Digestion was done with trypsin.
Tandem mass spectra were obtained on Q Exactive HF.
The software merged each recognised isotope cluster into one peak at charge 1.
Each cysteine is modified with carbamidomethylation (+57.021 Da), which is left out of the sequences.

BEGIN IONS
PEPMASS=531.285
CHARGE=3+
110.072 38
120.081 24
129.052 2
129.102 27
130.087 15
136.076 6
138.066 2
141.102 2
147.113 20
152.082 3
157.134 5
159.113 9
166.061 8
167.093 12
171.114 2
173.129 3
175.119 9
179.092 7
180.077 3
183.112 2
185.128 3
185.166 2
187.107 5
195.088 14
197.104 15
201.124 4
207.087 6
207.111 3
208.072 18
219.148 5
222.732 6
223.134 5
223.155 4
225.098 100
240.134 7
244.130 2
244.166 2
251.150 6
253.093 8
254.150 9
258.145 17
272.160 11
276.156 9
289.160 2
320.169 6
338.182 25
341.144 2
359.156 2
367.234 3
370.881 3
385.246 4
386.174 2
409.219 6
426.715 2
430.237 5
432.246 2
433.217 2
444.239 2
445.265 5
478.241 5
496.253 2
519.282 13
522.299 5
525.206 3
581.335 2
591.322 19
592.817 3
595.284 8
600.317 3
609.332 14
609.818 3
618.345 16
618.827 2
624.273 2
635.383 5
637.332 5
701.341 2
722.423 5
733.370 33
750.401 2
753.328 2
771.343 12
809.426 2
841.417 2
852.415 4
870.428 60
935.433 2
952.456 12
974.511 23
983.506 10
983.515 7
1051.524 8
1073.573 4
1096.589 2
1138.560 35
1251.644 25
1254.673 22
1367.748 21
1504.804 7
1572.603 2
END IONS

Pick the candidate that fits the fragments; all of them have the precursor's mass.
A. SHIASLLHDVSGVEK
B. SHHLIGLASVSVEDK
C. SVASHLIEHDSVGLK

A, sequence SHIASLLHDVSGVEK. b and y ions that find a matching peak: 21 for A, 4 for B and 7 for C.

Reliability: 99%
Fragment matches: 110.072 Imm-H, 129.102 y1-H2O, 130.087 y1-NH3, 147.113 y1, 157.134 internal-IA-CO, 159.113 internal-VS-CO, 173.129 internal-SL-CO, 183.112 internal-SL-H2O, 185.128 internal-IA, 187.107 internal-VS, 197.104 a2, 201.124 internal-SL, 207.087 b2-H2O, 223.155 internal-HI-CO, 225.098 b2, 244.130 internal-VSG, 251.150 internal-HI, 253.093 internal-HD, 254.150 internal-IAS-H2O, 258.145 y2-H2O, 272.160 internal-IAS, 276.156 y2, 320.169 b3-H2O, 338.182 b3, 359.156 internal-DVSG, 385.246 internal-IASL, 409.219 b4, 426.715 y8-H2O 2+, 430.237 b8 2+, 432.246 y4, 478.241 b5-H2O, 496.253 b5, 519.282 y5, 591.322 b6-H2O, 600.317 b12-H2O 2+, 609.332 b6, 618.345 y6, 618.827 y12-H2O 2+, 722.423 b7, 733.370 y7, 852.415 y8-H2O, 870.428 y8, 974.511 b9, 983.515 y9, 1073.573 b10, 1096.589 y10, 1254.673 y12, 1367.748 y13, 1504.804 y14